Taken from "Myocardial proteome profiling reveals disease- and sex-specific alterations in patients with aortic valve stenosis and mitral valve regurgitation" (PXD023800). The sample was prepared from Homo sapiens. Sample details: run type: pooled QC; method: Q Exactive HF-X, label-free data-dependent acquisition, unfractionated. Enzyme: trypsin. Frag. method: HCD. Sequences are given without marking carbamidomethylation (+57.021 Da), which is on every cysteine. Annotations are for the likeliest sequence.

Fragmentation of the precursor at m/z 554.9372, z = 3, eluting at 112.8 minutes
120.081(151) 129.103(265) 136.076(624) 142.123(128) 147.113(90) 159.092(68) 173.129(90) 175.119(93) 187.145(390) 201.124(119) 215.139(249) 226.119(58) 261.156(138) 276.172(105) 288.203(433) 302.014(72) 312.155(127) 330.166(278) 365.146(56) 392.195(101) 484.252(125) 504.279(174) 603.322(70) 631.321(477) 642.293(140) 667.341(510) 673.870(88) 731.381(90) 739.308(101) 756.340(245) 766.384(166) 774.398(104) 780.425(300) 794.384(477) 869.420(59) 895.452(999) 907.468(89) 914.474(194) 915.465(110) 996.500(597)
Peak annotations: y1 +K 147.113 | y2 +N 261.156 | y3 +M 392.195 | y5 +SY 642.293 | y6 +N 756.340 | y7 +L 869.420 | b4 484.252 | b5 +F 631.321 | b6 +Y 794.384 | b7 +L 907.468 | y1-H2O 129.103 | y6-NH3 739.308 | a5 603.322 | a6 766.384 | int(NSY) 365.146 | imm(F) 120.081 | imm(Y) 136.076
Plausible peptides:
1) TRPEFYLNSYMNK (99%)
Elemental formula: C75H111N19O22S; Calculated mass: 1661.7872 Da; Cleavages seen: 8 of 12; Source protein: Collagen alpha-3(VI) chain (COL6A3, P12111); Location: 1076-1088; Precursor neutral mass: 1661.790 Da
Looks chimeric with: ITDLYTDLR, 2+, precursor 555.30. Ions: y1 175.119 | b2 215.139 | y2 288.203 | b3 330.166 | y4 504.279 | y5 667.341 | y6 780.425 | y7 895.452 | y8 996.500